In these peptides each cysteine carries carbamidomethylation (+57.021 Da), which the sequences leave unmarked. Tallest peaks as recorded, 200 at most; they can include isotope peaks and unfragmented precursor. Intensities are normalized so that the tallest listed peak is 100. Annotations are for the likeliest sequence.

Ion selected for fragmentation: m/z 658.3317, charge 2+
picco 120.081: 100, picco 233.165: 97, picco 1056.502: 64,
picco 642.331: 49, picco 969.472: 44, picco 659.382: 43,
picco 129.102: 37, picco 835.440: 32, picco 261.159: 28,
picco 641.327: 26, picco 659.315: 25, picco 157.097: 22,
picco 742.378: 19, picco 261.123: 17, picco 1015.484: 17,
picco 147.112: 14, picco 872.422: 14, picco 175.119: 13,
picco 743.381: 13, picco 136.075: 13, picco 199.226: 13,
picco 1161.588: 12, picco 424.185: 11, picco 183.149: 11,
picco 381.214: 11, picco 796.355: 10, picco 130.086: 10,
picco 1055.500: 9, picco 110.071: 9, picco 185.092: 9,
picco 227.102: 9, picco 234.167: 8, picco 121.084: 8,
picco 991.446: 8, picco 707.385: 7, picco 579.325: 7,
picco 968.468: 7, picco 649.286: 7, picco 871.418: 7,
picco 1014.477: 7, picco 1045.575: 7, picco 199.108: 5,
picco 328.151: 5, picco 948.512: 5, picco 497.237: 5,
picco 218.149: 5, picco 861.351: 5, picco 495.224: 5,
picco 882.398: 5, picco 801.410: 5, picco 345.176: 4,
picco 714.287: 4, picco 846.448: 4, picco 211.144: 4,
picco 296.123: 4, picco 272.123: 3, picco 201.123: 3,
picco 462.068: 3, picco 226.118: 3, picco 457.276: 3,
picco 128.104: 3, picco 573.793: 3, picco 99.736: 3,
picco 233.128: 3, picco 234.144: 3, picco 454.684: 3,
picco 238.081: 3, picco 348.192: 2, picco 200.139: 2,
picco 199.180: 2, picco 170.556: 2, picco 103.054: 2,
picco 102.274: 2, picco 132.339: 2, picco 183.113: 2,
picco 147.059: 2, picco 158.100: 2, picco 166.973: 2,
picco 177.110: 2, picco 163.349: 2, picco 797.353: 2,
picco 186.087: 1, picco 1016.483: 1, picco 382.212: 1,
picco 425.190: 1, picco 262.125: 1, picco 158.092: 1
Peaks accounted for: y1 at 147.112, y2 at 218.149, y3 at 381.214, y5 at 641.327, y6 at 742.378, y7 at 871.418, y8 at 968.468, y9 at 1055.500, b2 at 261.159, b3 at 348.192, y1-H2O at 129.102, y1-NH3 at 130.086, y2-H2O at 200.139, y2-NH3 at 201.123, a2 at 233.165, internal PET at 328.151, internal PYY at 424.185, internal PYYA at 495.224, F immonium at 120.081, Y immonium at 136.075, F immonium 13C at 121.084, a2 13C at 234.167, internal PYY 13C at 425.190, y6 13C at 743.381
Call: FISPETPYYAK - high, 99%
Modifications: none | Calculated mass: 1314.6496 Da | Matched intensity: 44% | Bond coverage: 8 of 10 | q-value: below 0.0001 | Order not shown by the fragments: F1-I2, P7-Y8

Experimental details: Sample origin: Schistosoma mansoni. The sample: material: esophageal fragment of adult worm; time: adult, 45 days after mouse infection. Enzyme: trypsin. Measurements were performed with Q Exactive HF as the instrument.